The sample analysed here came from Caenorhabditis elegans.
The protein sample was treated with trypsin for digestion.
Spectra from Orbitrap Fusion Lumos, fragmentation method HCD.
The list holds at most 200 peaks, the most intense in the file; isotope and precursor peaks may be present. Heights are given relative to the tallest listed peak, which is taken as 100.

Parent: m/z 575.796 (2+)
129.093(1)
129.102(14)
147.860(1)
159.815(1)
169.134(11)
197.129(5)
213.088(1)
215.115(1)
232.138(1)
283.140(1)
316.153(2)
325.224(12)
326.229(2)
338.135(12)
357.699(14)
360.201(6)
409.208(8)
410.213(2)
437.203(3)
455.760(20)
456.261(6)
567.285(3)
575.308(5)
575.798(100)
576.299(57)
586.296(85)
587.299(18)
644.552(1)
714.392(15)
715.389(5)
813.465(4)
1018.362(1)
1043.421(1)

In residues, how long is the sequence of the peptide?
A total of 10 residues.

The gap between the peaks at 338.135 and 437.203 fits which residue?
Peak-to-peak difference 99.068; matches valine (V), residue mass 99.068.

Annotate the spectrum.
232.138  y2+ +GR
360.201  y3+ +Q
586.296  y5+ +PE
714.392  y6+ +K
357.699  y6++
813.465  y7+ +V
455.760  y8++ +P
338.135  b3+ +(pyro)-QEP
437.203  b4+ +V
215.115  y2-NH3+
213.088  a2+
409.208  a4+
567.285  p-NH3++
575.798  p++
169.134  int(PV-CO)
197.129  int(PV)
325.224  int(PVK)
326.229  int(PVK) 13C
410.213  a4+ 13C
456.261  y8++ 13C
576.299  p++ 13C
587.299  y5+ 13C
715.389  y6+ 13C

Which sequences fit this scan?
(pyro)-QEPVKPEQGR (confidence 99%)

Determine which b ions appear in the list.
b3 and b4.

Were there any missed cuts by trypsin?
None were missed.

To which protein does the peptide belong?
Ras-like GTP-binding protein rhoA (rho-1, Q22038), residues 136 to 145.